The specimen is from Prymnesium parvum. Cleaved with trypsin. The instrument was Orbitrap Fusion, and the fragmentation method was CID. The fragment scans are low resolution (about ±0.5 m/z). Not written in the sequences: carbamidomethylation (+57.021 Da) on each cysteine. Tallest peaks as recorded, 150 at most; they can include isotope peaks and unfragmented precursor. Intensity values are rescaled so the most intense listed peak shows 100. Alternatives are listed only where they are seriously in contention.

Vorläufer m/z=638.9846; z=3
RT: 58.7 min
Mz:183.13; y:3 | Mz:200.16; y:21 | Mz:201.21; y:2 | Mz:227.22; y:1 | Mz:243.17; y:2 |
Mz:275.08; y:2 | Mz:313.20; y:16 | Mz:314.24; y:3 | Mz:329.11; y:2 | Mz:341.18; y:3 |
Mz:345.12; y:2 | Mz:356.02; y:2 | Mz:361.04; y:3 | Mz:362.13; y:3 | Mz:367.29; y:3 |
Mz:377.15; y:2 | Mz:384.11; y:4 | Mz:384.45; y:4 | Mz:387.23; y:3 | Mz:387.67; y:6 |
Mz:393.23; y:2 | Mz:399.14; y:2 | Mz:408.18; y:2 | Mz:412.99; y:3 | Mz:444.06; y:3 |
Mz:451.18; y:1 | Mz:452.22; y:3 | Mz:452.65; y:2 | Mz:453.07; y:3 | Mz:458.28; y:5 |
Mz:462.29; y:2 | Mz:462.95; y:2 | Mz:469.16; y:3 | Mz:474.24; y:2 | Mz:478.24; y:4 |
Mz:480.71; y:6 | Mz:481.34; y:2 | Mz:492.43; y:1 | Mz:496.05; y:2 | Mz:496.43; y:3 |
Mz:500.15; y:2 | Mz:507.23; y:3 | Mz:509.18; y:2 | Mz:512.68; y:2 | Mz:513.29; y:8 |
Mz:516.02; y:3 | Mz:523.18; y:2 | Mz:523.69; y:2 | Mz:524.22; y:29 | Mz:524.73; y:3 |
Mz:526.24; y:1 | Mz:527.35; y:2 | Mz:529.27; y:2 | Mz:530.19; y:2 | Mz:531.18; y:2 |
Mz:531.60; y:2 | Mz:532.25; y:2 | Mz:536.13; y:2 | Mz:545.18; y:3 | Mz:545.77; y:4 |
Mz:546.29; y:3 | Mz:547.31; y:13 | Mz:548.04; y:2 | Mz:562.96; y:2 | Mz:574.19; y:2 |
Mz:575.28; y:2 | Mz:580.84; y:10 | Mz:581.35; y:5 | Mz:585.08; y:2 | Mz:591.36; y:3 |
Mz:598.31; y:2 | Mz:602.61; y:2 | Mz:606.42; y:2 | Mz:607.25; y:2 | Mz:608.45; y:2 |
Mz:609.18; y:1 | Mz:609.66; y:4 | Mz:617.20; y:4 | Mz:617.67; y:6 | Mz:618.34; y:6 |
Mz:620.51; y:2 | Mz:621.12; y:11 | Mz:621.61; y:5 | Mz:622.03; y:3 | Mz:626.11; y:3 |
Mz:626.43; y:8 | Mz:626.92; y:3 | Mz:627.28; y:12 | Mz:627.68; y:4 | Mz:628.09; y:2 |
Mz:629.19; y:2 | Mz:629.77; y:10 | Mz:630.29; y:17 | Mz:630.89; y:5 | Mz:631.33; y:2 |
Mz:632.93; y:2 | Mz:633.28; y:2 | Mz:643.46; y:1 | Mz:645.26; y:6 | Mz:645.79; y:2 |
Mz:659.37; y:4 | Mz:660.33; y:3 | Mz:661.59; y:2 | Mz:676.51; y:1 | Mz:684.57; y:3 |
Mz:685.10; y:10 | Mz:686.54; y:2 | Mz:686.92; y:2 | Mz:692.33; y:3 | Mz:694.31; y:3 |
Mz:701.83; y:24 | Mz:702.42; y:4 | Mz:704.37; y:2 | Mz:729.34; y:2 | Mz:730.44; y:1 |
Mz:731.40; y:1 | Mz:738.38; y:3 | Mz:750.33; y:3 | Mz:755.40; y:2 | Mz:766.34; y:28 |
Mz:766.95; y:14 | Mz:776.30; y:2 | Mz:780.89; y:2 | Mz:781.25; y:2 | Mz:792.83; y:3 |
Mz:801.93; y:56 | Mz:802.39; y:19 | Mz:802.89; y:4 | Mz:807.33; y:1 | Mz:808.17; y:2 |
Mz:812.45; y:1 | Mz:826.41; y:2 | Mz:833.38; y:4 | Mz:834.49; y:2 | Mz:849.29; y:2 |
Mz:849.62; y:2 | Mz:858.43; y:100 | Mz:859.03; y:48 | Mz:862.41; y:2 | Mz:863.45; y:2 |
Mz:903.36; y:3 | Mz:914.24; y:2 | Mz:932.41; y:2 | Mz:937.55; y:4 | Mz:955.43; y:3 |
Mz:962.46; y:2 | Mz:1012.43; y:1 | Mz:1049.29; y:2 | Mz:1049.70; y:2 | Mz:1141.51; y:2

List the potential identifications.
AQLAELEAEGEARPSTSR
Estimated confidence: confident

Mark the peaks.
- 183.13: b2-NH3
- 200.16: b2
- 313.20: b3
- 513.29: b5
- 547.31: y5
- 580.84: y11++
- 626.43: b6
- 685.10: b13++
- 701.83: y13++
- 738.38: b7-NH3
- 755.40: b7
- 766.34: y14++
- 801.93: y15++
- 826.41: b8
- 858.43: y16++
- 955.43: b9

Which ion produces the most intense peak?
mz=858.43; ion=y16++; description=the last 16 residues (LAELEAEGEARPSTSR), charge 2+